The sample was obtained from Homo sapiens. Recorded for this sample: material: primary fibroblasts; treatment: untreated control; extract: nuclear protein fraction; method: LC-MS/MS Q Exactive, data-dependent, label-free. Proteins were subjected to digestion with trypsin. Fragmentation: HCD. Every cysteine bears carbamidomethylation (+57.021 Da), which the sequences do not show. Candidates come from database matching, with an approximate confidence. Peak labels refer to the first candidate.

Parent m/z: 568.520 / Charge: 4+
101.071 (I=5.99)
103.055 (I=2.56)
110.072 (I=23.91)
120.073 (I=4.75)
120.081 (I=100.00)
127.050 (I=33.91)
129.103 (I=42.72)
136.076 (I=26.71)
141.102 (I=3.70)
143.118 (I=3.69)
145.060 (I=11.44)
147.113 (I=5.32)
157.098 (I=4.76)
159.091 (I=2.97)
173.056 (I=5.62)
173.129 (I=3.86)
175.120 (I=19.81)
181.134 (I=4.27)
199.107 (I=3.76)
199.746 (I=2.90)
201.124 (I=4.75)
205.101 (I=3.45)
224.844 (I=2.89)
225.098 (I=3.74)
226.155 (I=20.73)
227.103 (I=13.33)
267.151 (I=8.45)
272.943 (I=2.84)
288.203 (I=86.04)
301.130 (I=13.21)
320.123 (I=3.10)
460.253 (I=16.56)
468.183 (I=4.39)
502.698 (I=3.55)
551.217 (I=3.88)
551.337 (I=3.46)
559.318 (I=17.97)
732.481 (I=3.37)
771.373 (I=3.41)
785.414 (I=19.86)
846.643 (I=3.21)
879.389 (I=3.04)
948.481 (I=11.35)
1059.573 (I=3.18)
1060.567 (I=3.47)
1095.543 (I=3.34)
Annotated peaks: 175.12 [y1] | 288.20 [y2] | 460.25 [y4] | 559.32 [y5] | 785.41 [y7] | 948.48 [y8] | 173.06 [b2] | 320.12 [b3] | 145.06 [a2] | 129.10 [int VG-CO] | 157.10 [int VG] | 199.11 [int PE-CO] | 225.10 [int HS] | 226.16 [int PK] | 227.10 [int PE] | 301.13 [int YH] | 468.18 [int HSEN] | 110.07 [immonium H] | 120.08 [immonium F] | 136.08 [immonium Y]
Candidates:
1) GDFFYHSENPKYPEVGDLR picked at isotope +1: 90%
Molecular formula: C104H144N26O32
Matched intensity: 78%
Cleavages seen: 8 of 18
Observed mass: 2270.051 Da (M+1 peak)
Order taken from the database: G1-D2, F4-K11, P13-E14, G16-D17